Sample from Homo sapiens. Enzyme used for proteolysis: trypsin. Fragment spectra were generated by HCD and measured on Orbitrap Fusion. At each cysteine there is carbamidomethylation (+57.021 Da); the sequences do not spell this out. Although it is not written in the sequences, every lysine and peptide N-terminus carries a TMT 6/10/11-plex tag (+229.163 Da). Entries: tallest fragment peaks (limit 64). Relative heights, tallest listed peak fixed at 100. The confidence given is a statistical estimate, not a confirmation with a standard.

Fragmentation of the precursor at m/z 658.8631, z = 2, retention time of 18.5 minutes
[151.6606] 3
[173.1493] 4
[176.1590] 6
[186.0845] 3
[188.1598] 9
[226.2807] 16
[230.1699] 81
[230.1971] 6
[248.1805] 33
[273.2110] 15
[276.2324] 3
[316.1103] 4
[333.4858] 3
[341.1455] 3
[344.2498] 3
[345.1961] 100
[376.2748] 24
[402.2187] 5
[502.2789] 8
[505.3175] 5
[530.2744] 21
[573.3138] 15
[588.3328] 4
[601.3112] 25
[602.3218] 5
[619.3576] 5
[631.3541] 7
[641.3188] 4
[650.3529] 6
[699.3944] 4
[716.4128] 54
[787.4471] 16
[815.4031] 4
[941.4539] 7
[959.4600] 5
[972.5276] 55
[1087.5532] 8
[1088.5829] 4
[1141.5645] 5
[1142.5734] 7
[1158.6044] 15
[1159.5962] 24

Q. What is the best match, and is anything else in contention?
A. N[Deamidated]GQAPNEK - 99%

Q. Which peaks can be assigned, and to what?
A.
whole tag: 230.1699
internal-PNE: 341.1455
b1: 345.1961
y1: 376.2748
b2: 402.2187
a3: 502.2789
y2: 505.3175
b3: 530.2744
a4: 573.3138
b4: 601.3112
y3: 619.3576
p-NH3++: 650.3529
y4-NH3: 699.3944
y4: 716.4128
y5: 787.4471
b7: 941.4539
y7: 972.5276

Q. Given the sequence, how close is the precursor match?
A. Calculation gives m/z 658.8642, hence an error of -1.6 ppm.